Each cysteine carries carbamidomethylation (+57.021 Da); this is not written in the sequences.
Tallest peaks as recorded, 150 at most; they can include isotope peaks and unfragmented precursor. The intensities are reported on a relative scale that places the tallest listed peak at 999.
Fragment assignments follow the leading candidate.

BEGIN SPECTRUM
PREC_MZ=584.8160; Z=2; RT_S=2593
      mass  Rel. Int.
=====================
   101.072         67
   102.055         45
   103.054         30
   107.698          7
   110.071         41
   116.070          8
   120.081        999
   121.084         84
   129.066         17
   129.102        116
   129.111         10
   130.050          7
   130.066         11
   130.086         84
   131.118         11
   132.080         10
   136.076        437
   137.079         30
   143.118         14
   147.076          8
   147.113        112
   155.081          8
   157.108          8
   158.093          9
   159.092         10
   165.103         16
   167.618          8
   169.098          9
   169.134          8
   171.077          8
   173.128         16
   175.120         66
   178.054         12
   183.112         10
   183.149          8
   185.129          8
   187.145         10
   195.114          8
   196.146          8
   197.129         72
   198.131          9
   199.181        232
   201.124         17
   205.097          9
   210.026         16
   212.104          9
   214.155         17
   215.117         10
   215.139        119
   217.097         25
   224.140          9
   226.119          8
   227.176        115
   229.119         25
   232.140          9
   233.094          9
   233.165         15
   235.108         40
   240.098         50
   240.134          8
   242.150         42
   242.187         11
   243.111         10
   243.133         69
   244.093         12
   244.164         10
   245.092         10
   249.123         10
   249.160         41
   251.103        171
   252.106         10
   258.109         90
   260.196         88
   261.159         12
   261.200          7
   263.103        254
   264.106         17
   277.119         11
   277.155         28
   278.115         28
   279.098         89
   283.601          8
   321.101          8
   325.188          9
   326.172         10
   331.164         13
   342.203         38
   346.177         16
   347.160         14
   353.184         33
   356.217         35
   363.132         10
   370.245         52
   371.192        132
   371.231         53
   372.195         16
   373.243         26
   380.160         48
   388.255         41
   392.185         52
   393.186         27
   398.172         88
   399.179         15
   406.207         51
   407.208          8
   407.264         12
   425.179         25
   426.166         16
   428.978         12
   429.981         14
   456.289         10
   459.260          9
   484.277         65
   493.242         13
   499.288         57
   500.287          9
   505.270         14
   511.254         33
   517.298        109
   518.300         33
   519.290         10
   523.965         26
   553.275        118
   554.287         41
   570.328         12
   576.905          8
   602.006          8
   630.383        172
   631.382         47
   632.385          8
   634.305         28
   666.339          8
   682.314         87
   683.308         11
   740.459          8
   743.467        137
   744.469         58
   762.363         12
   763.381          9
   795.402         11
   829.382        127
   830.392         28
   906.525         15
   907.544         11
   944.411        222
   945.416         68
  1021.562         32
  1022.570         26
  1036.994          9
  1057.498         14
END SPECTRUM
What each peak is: y1 +K (147.113), y2 +I (260.196), y3 +Q (388.255), y4 +E (517.298), y5 +I (630.383), y6 +I (743.467), y7 +Y (906.525), y8 +N(deam) (1021.562), b2 +FN(deam) (263.103), b3 +Y (426.166), y1-H2O (129.102), y1-NH3 (130.086), y2-H2O (242.187), y3-H2O (370.245), y3-NH3 (371.231), y4-H2O (499.288), b2-H2O (245.092), a2 (235.108), a3 (398.172), internal II-CO (199.181), internal QI-CO (214.155), internal IE-CO (215.139), internal II (227.176), internal EQ-H2O (240.098), internal QI (242.150), internal IE (243.133), internal YI-CO (249.160), internal N(deam)Y-CO (251.103), internal EQ (258.109), internal YI (277.155), internal N(deam)Y (279.098), internal IEQ-H2O (353.184), internal IIE (356.217), internal IEQ (371.192), internal N(deam)YI (392.185), internal IIEQ (484.277), imm Q (101.072), imm E (102.055), imm F (120.081), imm Y (136.076), imm F M+1 (121.084), imm Y M+1 (137.079), internal N(deam)Y-CO M+1 (252.106), y2 M+1 (261.200), b2 M+1 (264.106), internal IEQ M+1 (372.195), internal N(deam)YI M+1 (393.186), a3 M+1 (399.179), y4-H2O M+1 (500.287), y4 M+1 (518.300), y5 M+1 (631.382), y5 M+2 (632.385), y6 M+1 (744.469), y8 M+1 (1022.570)
Ranked matches:
  FN(deam)YIIEQIK	80%
  FN(deam)YLLEQLK	15%

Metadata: Species of origin: Homo sapiens. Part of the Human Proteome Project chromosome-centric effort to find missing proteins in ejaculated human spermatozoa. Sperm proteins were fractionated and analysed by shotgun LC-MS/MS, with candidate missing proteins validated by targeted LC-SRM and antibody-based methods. Experimental condition: material: ejaculated spermatozoa. Peptides were generated by digestion with trypsin. Ions fragmented via HCD.